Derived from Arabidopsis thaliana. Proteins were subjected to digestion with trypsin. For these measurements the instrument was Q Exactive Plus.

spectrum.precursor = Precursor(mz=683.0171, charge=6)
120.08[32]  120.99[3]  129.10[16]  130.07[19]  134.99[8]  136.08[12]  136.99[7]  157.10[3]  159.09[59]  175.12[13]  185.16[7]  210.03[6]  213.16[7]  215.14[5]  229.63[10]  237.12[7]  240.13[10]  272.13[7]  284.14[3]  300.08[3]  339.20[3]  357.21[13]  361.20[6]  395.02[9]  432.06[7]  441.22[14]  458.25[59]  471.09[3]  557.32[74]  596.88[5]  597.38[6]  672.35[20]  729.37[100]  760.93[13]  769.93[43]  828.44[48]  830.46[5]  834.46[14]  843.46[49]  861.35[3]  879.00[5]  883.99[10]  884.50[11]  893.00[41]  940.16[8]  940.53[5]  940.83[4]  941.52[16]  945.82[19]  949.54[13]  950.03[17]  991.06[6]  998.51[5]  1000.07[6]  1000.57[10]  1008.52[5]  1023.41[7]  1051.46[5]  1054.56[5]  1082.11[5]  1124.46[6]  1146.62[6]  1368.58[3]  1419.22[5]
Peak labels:
175.12	y1
361.20	y2
458.25	y3
229.63	y3^2+
557.32	y4
672.35	y5
729.37	y6
828.44	y7
941.52	y8
357.21	b3
596.88	b10^2+
769.93	b14^2+
843.46	b15^2+
893.00	b16^2+
949.54	b17^2+
1000.07	b18^2+
945.82	b25^3+
441.22	y3-17
1054.56	y9-18
240.13	b2-18
339.20	b3-18
760.93	b14-18^2+
834.46	b15-18^2+
883.99	b16-18^2+
991.06	b18-18^2+
129.10	internal-VG-28
157.10	internal-VG
185.16	internal-VL-28
213.16	internal-VL
215.14	internal-LT
272.13	internal-VGD
284.14	internal-PW
120.08	imm F
136.08	imm Y
159.09	imm W
597.38	b10^2+ iso1
884.50	b16-18^2+ iso1
950.03	b17^2+ iso1
1000.57	b18^2+ iso1
Hits:
#1 EKVKPLRLLDGSSDFVLTYEDKEGDWMLVGDVPWR, probability 90%
Formula: C186H286N46O56S
Precursor error: -1.9 ppm
Bonds covered: 16 of 34
Observed mass: 4092.059 Da